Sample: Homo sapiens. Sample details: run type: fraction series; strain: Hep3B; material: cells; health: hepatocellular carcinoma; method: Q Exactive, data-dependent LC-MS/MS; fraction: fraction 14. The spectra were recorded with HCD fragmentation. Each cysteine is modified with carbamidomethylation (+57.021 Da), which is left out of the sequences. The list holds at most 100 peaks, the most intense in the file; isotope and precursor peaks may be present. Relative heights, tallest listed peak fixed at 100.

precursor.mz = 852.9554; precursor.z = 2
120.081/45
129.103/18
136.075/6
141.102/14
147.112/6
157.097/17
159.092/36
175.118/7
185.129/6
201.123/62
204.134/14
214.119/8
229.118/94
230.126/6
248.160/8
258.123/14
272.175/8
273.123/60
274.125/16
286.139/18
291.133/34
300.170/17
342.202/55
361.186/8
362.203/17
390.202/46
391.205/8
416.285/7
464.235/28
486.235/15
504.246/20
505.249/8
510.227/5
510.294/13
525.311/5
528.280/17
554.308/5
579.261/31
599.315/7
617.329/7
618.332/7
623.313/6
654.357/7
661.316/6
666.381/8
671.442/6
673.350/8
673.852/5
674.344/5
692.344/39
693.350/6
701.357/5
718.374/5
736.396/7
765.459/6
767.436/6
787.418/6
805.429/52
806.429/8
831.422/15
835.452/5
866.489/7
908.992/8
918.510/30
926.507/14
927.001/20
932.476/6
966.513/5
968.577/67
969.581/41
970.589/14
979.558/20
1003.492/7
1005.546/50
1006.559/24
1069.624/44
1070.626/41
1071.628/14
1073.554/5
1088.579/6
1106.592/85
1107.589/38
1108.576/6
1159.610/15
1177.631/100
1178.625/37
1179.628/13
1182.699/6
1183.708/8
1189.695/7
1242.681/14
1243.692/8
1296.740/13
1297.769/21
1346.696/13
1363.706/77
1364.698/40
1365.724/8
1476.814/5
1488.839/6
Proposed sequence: DIIWATSLLLDSETK (0.99)
Precursor error: -1.1 ppm
Bond coverage: 12 of 14
Protein's organism: Homo sapiens
Residues the ladder does not order: D1-I2, S12-E13
Ions assigned: y1-H2O (129.103), y1 (147.112), imm(W) (159.092), a2 (201.123), b2 (229.118), y2 (248.160), int(WA) (258.123), int(IW-CO) (272.175), int(IW) (300.170), b3 (342.202), y4 (464.235), b4 (528.280), y5 (579.261), b5 (599.315), y12-H2O^2 (673.350), y12-H2O^2 iso1 (673.852), y6 (692.344), y6 iso1 (693.350), y7-H2O (787.418), y7 (805.429), y7 iso1 (806.429), y8 (918.510), y9 (1005.546), y10-H2O (1088.579), y10 (1106.592), y10 iso1 (1107.589), y11-H2O (1159.610), y11 (1177.631), y11 iso1 (1178.625), y11 iso2 (1179.628), y12 (1363.706), y12 iso1 (1364.698)